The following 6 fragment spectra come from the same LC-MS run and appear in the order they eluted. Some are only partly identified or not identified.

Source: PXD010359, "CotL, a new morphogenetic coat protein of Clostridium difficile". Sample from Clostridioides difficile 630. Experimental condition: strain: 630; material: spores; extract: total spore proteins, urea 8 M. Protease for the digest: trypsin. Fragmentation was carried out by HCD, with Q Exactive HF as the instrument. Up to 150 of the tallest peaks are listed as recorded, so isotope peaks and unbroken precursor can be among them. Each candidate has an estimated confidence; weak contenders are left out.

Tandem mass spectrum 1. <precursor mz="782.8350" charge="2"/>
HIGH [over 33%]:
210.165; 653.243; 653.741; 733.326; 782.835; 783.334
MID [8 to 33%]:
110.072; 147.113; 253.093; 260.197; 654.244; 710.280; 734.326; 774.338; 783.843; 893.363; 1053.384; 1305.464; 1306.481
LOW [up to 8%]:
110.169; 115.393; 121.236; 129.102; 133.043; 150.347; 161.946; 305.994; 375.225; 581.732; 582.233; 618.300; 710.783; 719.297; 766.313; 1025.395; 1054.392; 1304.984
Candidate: [+57.0215]-RQFEDC[+57.0215]C[+57.0215]HDLK (55%); alternatively RQFE[+57.0215]DC[+57.0215]C[+57.0215]HDLK (10%)
The site of the modification is ambiguous.
Fragment ions under the best match: 653.243 is b9(2+), 653.741 is b9(2+) 13C, 783.334 is prec(2+) 13C, 782.835 is prec(2+), 733.326 is b5, 654.244 is b9(2+) 13C2, 110.072 is immonium H, 1053.384 is b7, 260.197 is y2, 253.093 is int HD, 734.326 is b5 13C, 1305.464 is b9, 893.363 is b6, 147.113 is y1, 1025.395 is a7, 375.225 is y3, 133.043 is immonium C(cam), 129.102 is y1-H2O, 618.300 is b4, 1054.392 is b7 13C

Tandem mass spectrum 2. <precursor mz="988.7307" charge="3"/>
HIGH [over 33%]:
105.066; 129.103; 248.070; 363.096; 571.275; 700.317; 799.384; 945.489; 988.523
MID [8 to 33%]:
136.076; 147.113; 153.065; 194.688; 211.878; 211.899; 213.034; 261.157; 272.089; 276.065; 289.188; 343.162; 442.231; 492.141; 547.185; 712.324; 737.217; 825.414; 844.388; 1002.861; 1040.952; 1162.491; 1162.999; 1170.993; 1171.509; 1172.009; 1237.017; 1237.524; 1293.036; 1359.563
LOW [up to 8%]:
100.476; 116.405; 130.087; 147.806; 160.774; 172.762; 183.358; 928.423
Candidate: SC[+57.0215]DEMNFN[+0.9840]YDKDESC[+57.0215]DKINSSYNK (55%); alternatively SC[+57.0215]DEMNFNYDKDESC[+57.0215]DKINSSYNK via the M+1 peak (30%); alternatively SC[+57.0215]DEMN[+0.9840]FNYDKDESC[+57.0215]DKINSSYNK (5%)
The extra dalton could be deamidation or an isotope peak.
Fragment ions under the best match: 248.070 is b2, 129.103 is y1-H2O, 363.096 is b3, 492.141 is b4, 825.414 is y7, 261.157 is y2, 147.113 is y1, 712.324 is y6, 1162.491 is y19-H2O(2+), 1040.952 is y17(2+), 844.388 is y14(2+), 1172.009 is y19(2+) 13C, 1237.524 is y20(2+) 13C, 1171.509 is y19(2+), 1293.036 is y21-NH3(2+), 1237.017 is y20(2+), 1162.999 is y19-H2O(2+) 13C, 136.076 is immonium Y, 737.217 is b6, 130.087 is y1-NH3

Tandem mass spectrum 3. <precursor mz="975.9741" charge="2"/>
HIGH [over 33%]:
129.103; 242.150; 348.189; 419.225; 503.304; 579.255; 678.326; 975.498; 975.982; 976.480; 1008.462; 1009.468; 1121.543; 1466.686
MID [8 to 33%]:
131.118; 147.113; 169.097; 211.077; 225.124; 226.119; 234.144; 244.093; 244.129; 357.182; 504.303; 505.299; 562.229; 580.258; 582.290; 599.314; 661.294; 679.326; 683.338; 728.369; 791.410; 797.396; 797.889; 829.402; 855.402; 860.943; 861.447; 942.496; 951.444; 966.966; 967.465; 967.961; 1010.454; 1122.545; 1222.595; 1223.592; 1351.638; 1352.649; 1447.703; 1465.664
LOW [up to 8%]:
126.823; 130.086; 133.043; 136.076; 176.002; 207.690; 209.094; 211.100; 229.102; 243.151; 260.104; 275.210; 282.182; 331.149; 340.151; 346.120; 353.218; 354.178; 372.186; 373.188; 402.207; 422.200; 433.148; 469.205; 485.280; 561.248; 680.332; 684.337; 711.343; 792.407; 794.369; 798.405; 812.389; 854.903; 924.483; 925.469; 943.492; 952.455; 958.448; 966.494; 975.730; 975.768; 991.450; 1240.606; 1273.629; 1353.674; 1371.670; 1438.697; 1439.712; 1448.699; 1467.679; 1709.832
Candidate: LQDKNETIGC[+57.0215]IVC[+57.0215]ANSK via the M+1 peak (99%)
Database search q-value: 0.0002
Order not fixed by the main ion series: L1-Q2
Fragment ions: 1008.462 is y9, 579.255 is y5, 129.103 is y1-H2O, 1009.468 is y9 13C, 678.326 is y6, 419.225 is y4, 348.189 is y3, 1121.543 is y10, 242.150 is b2, 1222.595 is y11, 1465.664 is y13, 234.144 is y2, 244.129 is int DK, 728.369 is b6, 1351.638 is y12, 599.314 is b5, 357.182 is b3, 580.258 is y5 13C, 1223.592 is y11 13C, 1122.545 is y10 13C, 967.465 is prec-NH3(2+) 13C, 244.093 is int QD, 679.326 is y6 13C, 225.124 is b2-NH3, 966.966 is prec-NH3(2+), 942.496 is b8, 791.410 is y7, 661.294 is y6-NH3, 582.290 is b5-NH3, 1352.649 is y12 13C, 147.113 is y1, 562.229 is y5-NH3, 967.961 is prec-NH3(2+) 13C2, 951.444 is y8, 797.396 is y14(2+), 829.402 is b7, 855.402 is y15(2+) 13C, 1371.670 is b12, 372.186 is int QDK, 854.903 is y15(2+), 952.455 is y8 13C, 925.469 is b8-NH3, 924.483 is b8-H2O, 991.450 is y9-NH3, 561.248 is y5-H2O, 943.492 is b8 13C, 1353.674 is b12-H2O, 130.086 is y1-NH3, 485.280 is b4, 346.120 is int C[+57.0215]AN, 711.343 is b6-NH3, 340.151 is b3-NH3, 812.389 is b7-NH3, 373.188 is int C[+57.0215]IV, 402.207 is y4-NH3, 133.043 is immonium C(cam), 792.407 is y7 13C, 243.151 is b2 13C, 433.148 is int C[+57.0215]ANS, 680.332 is y6 13C2

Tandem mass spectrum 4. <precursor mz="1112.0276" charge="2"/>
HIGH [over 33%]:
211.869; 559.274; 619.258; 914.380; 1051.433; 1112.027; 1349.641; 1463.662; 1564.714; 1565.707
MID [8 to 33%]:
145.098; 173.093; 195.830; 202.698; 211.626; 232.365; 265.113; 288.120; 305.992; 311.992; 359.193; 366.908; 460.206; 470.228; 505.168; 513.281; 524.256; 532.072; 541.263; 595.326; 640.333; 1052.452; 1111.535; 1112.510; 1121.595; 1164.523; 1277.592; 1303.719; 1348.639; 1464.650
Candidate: TAVSEAVTN[+0.9840]AIIHGYEEDSSK via the M+1 peak (90%)
Order not fixed by the main ion series: T1-A2, V3-S4, E5-A6, G14-K21
Fragment ions: 1565.707 is y14 13C, 1564.714 is y14, 1051.433 is y9, 1463.662 is y13, 914.380 is y8, 559.274 is b6, 1349.641 is y12 13C, 1112.027 is prec(2+) 13C, 1111.535 is prec(2+), 470.228 is b5-H2O, 173.093 is b2, 1348.639 is y12, 541.263 is b6-H2O, 288.120 is int SEA, 1277.592 is y11, 1164.523 is y10, 640.333 is b7-H2O, 145.098 is a2, 359.193 is b4

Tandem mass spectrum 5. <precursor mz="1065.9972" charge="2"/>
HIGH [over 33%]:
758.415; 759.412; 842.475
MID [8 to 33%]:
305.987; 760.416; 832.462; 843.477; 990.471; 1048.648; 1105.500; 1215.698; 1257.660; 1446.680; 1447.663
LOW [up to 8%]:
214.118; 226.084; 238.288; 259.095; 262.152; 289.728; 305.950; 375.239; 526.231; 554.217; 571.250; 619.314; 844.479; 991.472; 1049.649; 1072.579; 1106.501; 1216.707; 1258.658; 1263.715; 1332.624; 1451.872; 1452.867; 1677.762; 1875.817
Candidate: VNENNINNIDEELDELSR via the M+1 peak (65%); alternatively VNENNIN[+0.9840]NIDEELDELSR (30%)
The extra dalton could be deamidation or an isotope peak.
Fragment ions under the best match: 1446.680 is y12, 1105.500 is y9, 990.471 is y8, 1106.501 is y9 13C, 375.239 is y3, 262.152 is y2, 214.118 is b2, 991.472 is y8 13C, 554.217 is b5-NH3, 619.314 is y5, 1332.624 is y11, 571.250 is b5

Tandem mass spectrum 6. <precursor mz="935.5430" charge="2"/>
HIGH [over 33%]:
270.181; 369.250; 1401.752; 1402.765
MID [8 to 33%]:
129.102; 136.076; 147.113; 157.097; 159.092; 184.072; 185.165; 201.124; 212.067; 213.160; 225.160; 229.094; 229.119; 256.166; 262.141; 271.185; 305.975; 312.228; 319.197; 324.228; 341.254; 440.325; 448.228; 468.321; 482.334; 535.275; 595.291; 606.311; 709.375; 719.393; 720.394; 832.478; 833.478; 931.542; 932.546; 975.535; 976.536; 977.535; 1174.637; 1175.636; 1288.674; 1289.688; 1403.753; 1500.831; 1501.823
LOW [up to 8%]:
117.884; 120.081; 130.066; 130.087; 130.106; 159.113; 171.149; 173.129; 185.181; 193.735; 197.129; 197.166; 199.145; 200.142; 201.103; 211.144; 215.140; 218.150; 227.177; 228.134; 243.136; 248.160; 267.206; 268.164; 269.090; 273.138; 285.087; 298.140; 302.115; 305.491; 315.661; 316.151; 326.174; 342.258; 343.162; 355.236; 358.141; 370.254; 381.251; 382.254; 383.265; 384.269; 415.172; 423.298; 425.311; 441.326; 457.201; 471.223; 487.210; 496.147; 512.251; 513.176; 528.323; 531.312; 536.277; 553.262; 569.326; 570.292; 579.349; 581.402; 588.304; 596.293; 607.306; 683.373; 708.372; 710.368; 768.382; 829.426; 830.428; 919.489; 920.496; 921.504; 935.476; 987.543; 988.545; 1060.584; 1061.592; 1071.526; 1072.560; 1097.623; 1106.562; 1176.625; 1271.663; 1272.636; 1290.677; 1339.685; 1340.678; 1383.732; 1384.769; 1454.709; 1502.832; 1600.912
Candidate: GVLVVLNNEVLLASEATK via the M+1 peak (99%)
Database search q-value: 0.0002
Order not fixed by the main ion series: G1-V2, S14-E15
Fragment ions: 270.181 is b3, 369.250 is b4, 1401.752 is y13, 1402.765 is y13 13C, 606.311 is y6, 129.102 is a2, 229.094 is int NN, 832.478 is y8, 1288.674 is y12, 719.393 is y7, 535.275 is y5, 1289.688 is y12 13C, 1174.637 is y11, 1501.823 is y14 13C, 341.254 is a4, 213.160 is int VL, 1500.831 is y14, 185.165 is int VL-CO, 931.542 is y9, 157.097 is b2, 468.321 is b5, 1175.636 is y11 13C, 271.185 is b3 13C, 833.478 is y8 13C, 932.546 is y9 13C, 201.124 is int EV-CO, 440.325 is a5, 147.113 is y1, 229.119 is int EV, 319.197 is y3, 312.228 is int VLV, 720.394 is y7 13C, 370.254 is b4 13C, 1060.584 is y10, 199.145 is int VV, 343.162 is int NEV, 130.087 is y1-NH3, 171.149 is int VV-CO, 248.160 is y2, 536.277 is y5 13C, 441.326 is a5 13C, 581.402 is b6, 1502.832 is y14 13C2, 1271.663 is y12-NH3, 342.258 is a4 13C, 1061.592 is y10 13C, 457.201 is int NNEV, 227.177 is int LL, 425.311 is int LVVL, 588.304 is y6-H2O, 228.134 is int LN, 1383.732 is y13-H2O, 130.106 is a2 13C, 471.223 is int LNNE